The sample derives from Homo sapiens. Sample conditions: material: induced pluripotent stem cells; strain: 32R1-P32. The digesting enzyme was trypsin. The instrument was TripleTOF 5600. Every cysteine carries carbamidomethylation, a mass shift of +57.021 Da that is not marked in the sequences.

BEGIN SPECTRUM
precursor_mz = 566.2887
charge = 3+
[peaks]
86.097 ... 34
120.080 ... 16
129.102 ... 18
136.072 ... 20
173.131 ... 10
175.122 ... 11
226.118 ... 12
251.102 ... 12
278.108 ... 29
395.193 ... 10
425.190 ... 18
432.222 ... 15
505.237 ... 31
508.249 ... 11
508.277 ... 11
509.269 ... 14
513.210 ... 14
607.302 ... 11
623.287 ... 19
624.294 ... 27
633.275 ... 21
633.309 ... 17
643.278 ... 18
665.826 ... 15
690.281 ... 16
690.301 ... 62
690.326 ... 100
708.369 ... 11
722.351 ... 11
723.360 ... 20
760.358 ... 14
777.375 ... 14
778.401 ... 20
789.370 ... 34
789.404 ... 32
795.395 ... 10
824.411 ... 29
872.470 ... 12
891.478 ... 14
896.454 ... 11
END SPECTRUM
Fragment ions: 175.122 -> y1+, 505.237 -> y4+, 690.326 -> y6+, 789.370 -> y7+, 395.193 -> y7++, 278.108 -> b2+, 425.190 -> b3+, 708.369 -> b6+, 795.395 -> b7+, 891.478 -> b8-NH3+, 432.222 -> int NFLG, 86.097 -> immonium L/I, 120.080 -> immonium F
Candidates, best first:
1. YNFLGISIVGQSNER, 99%
Monoisotopic mass: 1695.8580 Da | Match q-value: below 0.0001 | Precursor neutral mass: 1695.844 Da